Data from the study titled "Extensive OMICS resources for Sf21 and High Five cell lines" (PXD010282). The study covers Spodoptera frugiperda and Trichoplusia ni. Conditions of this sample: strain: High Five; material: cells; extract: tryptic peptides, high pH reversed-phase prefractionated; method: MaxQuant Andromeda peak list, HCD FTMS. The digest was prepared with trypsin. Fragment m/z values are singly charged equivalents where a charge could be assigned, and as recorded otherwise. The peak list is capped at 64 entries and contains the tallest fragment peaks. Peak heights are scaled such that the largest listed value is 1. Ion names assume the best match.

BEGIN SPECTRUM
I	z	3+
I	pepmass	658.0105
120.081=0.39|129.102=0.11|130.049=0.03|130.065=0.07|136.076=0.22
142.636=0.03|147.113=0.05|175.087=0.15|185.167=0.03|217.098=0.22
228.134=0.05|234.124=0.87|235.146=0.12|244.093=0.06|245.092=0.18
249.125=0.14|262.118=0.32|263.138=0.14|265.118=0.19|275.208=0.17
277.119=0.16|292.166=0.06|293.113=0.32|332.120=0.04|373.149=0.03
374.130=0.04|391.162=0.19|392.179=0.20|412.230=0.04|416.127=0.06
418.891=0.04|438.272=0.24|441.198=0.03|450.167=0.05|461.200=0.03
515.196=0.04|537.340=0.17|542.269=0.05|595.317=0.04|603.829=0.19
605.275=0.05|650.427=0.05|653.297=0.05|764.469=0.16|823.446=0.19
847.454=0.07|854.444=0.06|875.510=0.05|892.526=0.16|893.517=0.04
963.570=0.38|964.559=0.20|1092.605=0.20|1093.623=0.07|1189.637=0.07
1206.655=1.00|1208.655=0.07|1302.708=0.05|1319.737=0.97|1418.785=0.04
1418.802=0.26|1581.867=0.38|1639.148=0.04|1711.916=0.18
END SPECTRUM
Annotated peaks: F immonium = 120.081 | y1-18 = 129.102 | Y immonium = 136.076 | y1 = 147.113 | int. IN = 228.134 | a2 = 234.124 | int. YV-28 = 235.146 | int. NE = 244.093 | b2-17 = 245.092 | int. FE-28 = 249.125 | b2 = 262.118 | int. YV = 263.138 | int. EY-28 = 265.118 | y2 = 275.208 | int. FE = 277.119 | int. YK = 292.166 | int. EY = 293.113 | b3-18 = 373.149 | b3 = 391.162 | y3 = 438.272 | y4 = 537.340 | y10-17^2+ = 595.317 | y10^2+ = 603.829 | y5 = 650.427 | b5 = 653.297 | y6 = 764.469 | y14-17^2+ = 847.454 | y7 = 892.526 | y8 = 963.570 | y9 = 1092.605 | y10 = 1206.655 | y11-17 = 1302.708 | y11 = 1319.737 | y12 = 1418.802 | y13 = 1581.867
Proposed sequence: NFEYVINEAQNLVYKK 99%
Molecular formula: C91H138N22O27
Calculated monoisotopic mass: 1971.0102 Da
Error: -0.3 ppm
Share of listed intensity explained: 79%
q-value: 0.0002